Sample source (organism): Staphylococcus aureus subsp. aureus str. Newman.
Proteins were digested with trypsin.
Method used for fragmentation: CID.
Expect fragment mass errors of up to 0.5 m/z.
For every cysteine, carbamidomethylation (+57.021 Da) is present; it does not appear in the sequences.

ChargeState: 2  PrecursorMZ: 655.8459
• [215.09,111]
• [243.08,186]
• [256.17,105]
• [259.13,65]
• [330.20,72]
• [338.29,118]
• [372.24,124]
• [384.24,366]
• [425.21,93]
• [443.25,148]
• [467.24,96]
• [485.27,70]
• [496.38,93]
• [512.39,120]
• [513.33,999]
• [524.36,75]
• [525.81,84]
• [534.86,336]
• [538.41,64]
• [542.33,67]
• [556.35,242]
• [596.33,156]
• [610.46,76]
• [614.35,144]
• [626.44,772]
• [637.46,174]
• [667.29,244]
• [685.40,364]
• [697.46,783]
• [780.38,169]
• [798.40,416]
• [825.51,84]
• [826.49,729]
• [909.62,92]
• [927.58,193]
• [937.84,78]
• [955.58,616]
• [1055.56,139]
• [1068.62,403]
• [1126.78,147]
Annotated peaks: 215.09 is a2; 243.08 is b2; 256.17 is y2; 338.29 is b3-H2O; 384.24 is y3; 467.24 is b4-H2O; 485.27 is b4; 496.38 is y4-NH3; 513.33 is y4; 525.81 is y9-H2O^2; 534.86 is y9^2; 596.33 is b5-H2O; 614.35 is b5; 626.44 is y5; 667.29 is b6-H2O; 685.40 is b6; 697.46 is y6; 780.38 is b7-H2O; 798.40 is b7; 826.49 is y7; 927.58 is b8; 955.58 is y8; 1055.56 is b9; 1068.62 is y9
Best match: EIIEEALEQAR[Label:13C(6)15N(4)] [very strong]
Matched intensity: 82% | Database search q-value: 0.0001 | From protein: Polyribonucleotide nucleotidyltransferase (pnp, A6QGH3) | Location: 521-531 | Species: Staphylococcus aureus | Stretches of unproven order: E1-I2, A10-R11